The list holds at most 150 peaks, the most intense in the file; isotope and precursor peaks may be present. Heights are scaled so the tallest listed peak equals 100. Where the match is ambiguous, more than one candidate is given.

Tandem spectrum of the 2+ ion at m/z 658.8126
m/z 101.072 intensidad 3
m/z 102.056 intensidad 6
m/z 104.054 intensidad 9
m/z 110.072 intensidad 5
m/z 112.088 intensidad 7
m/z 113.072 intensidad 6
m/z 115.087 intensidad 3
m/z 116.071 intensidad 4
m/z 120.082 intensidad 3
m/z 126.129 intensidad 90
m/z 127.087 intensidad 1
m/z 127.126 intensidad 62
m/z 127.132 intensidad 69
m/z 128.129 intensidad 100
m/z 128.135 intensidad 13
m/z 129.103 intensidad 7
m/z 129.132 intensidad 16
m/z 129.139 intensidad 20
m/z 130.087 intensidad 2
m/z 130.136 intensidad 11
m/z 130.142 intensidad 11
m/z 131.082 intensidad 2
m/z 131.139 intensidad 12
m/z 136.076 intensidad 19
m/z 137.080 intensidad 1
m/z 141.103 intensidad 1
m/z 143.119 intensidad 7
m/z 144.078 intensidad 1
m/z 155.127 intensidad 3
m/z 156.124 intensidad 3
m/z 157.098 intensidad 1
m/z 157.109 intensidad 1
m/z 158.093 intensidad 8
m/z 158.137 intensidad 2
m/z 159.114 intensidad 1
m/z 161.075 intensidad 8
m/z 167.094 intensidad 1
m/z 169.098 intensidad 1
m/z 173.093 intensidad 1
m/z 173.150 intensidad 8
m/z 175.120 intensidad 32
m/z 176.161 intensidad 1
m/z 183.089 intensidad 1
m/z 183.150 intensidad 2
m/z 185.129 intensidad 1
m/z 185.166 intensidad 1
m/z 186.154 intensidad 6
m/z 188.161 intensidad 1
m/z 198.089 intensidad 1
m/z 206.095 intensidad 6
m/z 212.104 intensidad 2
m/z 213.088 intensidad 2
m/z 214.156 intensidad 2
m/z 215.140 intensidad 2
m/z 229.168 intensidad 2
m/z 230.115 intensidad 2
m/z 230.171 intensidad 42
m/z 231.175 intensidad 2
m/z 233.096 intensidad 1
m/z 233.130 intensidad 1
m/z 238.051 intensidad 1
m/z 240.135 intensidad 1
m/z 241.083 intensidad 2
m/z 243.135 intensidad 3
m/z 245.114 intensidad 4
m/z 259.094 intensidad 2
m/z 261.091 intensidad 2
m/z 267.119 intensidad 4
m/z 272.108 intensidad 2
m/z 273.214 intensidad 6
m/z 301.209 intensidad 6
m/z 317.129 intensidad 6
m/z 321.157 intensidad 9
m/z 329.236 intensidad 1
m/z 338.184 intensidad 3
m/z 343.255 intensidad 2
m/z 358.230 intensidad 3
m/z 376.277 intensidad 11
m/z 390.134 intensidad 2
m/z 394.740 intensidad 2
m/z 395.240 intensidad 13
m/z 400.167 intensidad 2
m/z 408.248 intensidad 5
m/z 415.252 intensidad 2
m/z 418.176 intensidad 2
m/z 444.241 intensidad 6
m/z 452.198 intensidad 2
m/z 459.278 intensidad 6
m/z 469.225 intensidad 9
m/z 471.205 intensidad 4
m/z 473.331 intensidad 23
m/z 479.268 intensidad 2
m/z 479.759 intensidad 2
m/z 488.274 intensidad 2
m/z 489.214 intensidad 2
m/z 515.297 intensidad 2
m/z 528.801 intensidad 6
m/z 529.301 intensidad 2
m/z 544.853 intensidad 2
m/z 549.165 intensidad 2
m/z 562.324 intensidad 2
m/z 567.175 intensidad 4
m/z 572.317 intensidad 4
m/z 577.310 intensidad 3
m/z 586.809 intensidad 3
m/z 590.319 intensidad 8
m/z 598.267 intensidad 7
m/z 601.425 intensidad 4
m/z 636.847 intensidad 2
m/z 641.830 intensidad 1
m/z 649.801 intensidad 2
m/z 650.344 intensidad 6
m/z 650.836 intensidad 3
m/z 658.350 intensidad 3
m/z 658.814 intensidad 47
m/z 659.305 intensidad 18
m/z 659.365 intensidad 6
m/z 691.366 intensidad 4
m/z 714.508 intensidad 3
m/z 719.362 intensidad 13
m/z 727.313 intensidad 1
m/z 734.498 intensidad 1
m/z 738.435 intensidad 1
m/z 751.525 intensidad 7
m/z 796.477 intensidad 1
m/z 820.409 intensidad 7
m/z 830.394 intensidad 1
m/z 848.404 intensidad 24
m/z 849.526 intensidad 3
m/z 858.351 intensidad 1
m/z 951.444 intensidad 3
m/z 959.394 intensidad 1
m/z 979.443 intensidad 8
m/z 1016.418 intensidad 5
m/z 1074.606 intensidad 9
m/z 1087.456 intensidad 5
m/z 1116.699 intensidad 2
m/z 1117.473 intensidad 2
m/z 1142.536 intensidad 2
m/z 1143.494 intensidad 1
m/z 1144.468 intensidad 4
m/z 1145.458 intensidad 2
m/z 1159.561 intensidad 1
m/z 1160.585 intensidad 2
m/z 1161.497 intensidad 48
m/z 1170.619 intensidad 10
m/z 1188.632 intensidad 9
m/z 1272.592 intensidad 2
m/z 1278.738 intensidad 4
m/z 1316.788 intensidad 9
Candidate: (tmt)-AGTMEEMYR
Reliability: very high
Formula: C52[13C]4H90N13[15N]O18S2; Precursor error: +0.2 ppm; Intensity explained: 63%; Bonds covered: 8 of 8; Observed mass: 1315.611 Da; Cleavage: one end was not made by the enzyme
Annotation: 102.056 E immonium, 104.054 M immonium, 112.088 R-NH3 immonium, 126.129 reporter ion, 127.126 reporter ion, 127.132 reporter ion, 128.129 reporter ion, 128.135 reporter ion, 129.132 reporter ion, 129.139 reporter ion, 130.136 reporter ion, 130.142 reporter ion, 131.139 reporter ion, 136.076 Y immonium, 137.080 Y immonium 13C, 157.109 y1-H2O, 158.093 y1-NH3, 175.120 y1, 230.171 cleaved tag, 231.175 cleaved tag 13C, 273.214 a1, 301.209 b1, 321.157 y2-NH3, 338.184 y2, 358.230 b2, 390.134 int. MEE, 452.198 y3-NH3, 459.278 b3, 469.225 y3, 562.324 a4, 590.319 b4, 598.267 y4, 658.814 p++, 691.366 a5, 719.362 b5, 727.313 y5, 820.409 a6, 830.394 b6-H2O, 848.404 b6, 858.351 y6, 951.444 a7, 959.394 y7, 979.443 b7, 1016.418 y8

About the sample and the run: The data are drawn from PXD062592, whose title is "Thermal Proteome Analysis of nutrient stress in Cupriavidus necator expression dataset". The sample analysed here came from Cupriavidus necator H16. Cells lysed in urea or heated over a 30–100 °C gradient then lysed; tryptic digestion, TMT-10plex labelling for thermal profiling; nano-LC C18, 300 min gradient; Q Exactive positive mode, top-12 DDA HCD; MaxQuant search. The sample: strain: H16; material: cells. Protease used: trypsin. Data were collected on Q Exactive. Peaks come from MaxQuant's processed lists, in which most multiply charged fragments are given as 1+.